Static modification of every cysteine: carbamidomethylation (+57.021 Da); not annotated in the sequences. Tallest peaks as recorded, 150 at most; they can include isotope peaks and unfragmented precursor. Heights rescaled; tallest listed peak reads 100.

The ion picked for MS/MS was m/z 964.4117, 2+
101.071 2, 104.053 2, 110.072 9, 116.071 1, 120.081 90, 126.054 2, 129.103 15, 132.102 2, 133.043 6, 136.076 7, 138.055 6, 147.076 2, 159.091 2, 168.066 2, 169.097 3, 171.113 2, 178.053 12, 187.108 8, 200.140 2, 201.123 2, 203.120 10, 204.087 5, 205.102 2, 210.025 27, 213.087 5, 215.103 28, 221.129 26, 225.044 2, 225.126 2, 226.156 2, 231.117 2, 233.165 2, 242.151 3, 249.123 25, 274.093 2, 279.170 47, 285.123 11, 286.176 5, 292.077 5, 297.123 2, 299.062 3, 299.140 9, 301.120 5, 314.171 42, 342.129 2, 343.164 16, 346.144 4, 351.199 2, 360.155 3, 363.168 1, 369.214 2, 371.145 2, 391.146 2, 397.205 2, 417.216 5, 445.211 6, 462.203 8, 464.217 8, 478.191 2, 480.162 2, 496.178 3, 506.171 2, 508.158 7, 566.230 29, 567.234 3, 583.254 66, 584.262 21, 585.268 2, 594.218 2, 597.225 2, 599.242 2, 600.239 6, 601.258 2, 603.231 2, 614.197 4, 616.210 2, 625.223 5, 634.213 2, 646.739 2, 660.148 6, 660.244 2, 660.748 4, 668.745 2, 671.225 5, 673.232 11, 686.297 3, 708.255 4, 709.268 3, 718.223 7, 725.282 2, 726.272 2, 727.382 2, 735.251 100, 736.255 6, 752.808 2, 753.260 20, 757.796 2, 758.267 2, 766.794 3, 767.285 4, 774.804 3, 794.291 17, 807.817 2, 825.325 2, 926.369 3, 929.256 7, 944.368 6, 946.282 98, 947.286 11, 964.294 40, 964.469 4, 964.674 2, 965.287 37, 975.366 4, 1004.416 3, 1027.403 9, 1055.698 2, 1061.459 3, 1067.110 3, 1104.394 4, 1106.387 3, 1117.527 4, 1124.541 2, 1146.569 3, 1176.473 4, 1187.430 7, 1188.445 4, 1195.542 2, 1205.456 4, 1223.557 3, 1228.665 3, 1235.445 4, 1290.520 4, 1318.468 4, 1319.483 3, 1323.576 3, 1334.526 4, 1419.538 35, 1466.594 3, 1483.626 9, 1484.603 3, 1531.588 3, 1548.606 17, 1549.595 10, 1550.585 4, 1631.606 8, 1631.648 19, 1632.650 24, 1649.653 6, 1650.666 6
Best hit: VDVMCTAFHDNEETFL - high, 99%
Formula: C83H122N20O29S2 | Theoretical neutral mass: 1926.8128 Da | Precursor error: -2.0 ppm | Matched intensity: 30% | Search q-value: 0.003 | Protein's organism: Homo sapiens | Neutral mass: 1926.809 Da | Stretches of unproven order: V1-D2, T6-F8
Fragment assignments: y1 132.10, y2 279.17, y8 1004.42, y11 1323.58, y12 1483.63, y13++ 807.82, b2 215.10, b3 314.17, b4 445.21, b9 1061.46, b10 1176.47, b11 1290.52, b12 1419.54, b13 1548.61, b13++ 774.80, b14 1649.65, b14++ 825.33, y12-NH3 1466.59, b13-NH3 1531.59, b14-H2O 1631.65, b14-NH3 1632.65, a2 187.11, a3 286.18, a4 417.22, internal DVM 346.14, internal VMC 391.15, internal HDNE 496.18, internal DVMC 506.17, M immonium 104.05, H immonium 110.07, F immonium 120.08, C(cam) immonium 133.04, b14 isotope 1650.67

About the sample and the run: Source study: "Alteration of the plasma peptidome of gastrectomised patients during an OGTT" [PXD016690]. The sample was taken from Homo sapiens. Sample details: material: blood plasma; extract: acetonitrile precipitation and HLB solid-phase extraction (peptides). No protease was used to prepare these peptides. Spectra from Q Exactive.